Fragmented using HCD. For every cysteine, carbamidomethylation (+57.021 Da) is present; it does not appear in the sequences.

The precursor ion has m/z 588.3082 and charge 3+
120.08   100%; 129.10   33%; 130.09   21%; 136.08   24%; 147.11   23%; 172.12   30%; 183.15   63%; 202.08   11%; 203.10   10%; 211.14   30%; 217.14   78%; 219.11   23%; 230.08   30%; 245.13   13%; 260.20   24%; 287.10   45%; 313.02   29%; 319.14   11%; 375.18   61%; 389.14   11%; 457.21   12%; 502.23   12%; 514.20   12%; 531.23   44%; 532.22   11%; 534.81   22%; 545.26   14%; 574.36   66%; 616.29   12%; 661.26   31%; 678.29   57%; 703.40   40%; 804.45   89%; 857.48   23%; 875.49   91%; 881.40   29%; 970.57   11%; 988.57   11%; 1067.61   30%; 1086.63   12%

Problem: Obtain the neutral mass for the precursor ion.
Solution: 1761.903 Da, i.e. (m/z − 1.00728) × 3.

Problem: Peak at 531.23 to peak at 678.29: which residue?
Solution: Gap of 147.06 observed, consistent with residue mass 147.07 for phenylalanine (F).

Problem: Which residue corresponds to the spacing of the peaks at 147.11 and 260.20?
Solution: Taking the difference yields 113.09, in agreement with leucine or isoleucine (L/I), residue mass 113.08.

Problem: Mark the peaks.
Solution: 147.11 y1, 260.20 y2, 574.36 y5, 703.40 y6, 804.45 y7, 875.49 y8, 988.57 y9, 245.13 b2, 531.23 b5, 678.29 b6, 129.10 y1-H2O, 130.09 y1-NH3, 857.48 y8-H2O, 1067.61 y10-H2O, 514.20 b5-NH3, 661.26 b6-NH3, 217.14 a2, 183.15 internal-PL-CO, 202.08 internal-SN, 211.14 internal-PL, 230.08 internal-DN, 287.10 internal-DNG, 319.14 internal-NGF, 120.08 F immonium

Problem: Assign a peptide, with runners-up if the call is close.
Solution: MLDNGFPLATESNILK
Match confidence: near certain

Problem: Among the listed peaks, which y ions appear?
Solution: y1, y2, y5, y6, y7, y8 and y9.

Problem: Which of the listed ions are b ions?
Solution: b2, b5 and b6.

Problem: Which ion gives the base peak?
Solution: m/z 120.08 = F immonium; the immonium ion of phenylalanine.

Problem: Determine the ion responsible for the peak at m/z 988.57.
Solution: Peak at m/z 988.57, assigned y9: the last 9 residues (LATESNILK), charge 1+.